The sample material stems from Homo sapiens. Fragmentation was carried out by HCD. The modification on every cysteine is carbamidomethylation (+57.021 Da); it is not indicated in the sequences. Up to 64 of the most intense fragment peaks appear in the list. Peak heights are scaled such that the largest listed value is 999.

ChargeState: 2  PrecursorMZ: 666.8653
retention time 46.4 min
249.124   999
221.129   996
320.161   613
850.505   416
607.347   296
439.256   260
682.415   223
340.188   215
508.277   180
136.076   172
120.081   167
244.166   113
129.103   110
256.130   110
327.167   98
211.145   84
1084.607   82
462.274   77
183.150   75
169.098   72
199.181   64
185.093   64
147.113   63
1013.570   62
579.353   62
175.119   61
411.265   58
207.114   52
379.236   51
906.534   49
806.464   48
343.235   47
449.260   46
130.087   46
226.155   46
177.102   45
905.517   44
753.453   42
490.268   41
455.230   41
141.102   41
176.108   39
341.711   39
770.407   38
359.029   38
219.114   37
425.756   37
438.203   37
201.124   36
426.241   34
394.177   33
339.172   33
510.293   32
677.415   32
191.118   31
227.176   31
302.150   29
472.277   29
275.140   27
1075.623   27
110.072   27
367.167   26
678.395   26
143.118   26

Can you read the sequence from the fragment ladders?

Precursor: m/z 666.8653; charge: 2+; neutral mass: 1331.716 Da.

Take water plus a proton (19.018) as the start and read the y series from the C-terminus:
y1 147.113: +128.095 = K
y2 244.166: +97.053 = P
y3 343.235: +99.069 = V
y4 472.277: +129.042 = E
y6 682.415: +210.138 = perhaps L/I + P (order unknown)
y7 753.453: +71.038 = A
y8 850.505: +97.052 = P
y9 1013.570: +163.065 = Y
y10 1084.607: +71.037 = A
Delta (MH+ - last y): 248.12 = perhaps F + T (order unknown)

The b-ion series, read from the N-terminus, with a start of 1.007 (one proton):
b2 249.124: +248.117 = perhaps F + T (order unknown)
b3 320.161: +71.037 = A

So far the sequence reads [248.117]AYPA[210.138]EVPK, with masses in place of the unread parts.

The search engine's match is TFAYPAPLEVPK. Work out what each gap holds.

TF weighs 248.116, for the gap of 248.117.
PL weighs 210.137, for the gap of 210.138.
Total: 1331.713 Da calculated, 1331.716 Da from the precursor.

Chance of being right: 99%
Interpreted peaks: {"b(2)": 249.124, "a(2)": 221.129, "b(3)": 320.161, "y(8)": 850.505, "PAPLEV internal": 607.347, "PLEV internal": 439.256, "y(6)": 682.415, "PLE internal": 340.188, "PAPLE internal": 508.277, "imm. Y": 136.076, "imm. F": 120.081, "y(2)": 244.166, "y(1)-H2O": 129.103, "PL internal": 211.145, "y(10)": 1084.607, "PL-CO internal": 183.150, "PA internal": 169.098, "y(1)": 147.113, "y(9)": 1013.570, "PAPL internal": 379.236, "y(3)": 343.235, "y(1)-NH3": 130.087, "y(2)-H2O": 226.155, "y(7)": 753.453, "PA-CO internal": 141.102, "y(6)++": 341.711, "FA internal": 219.114, "y(8)++": 425.756, "FA-CO internal": 191.118, "b(3)-H2O": 302.150, "y(4)": 472.277}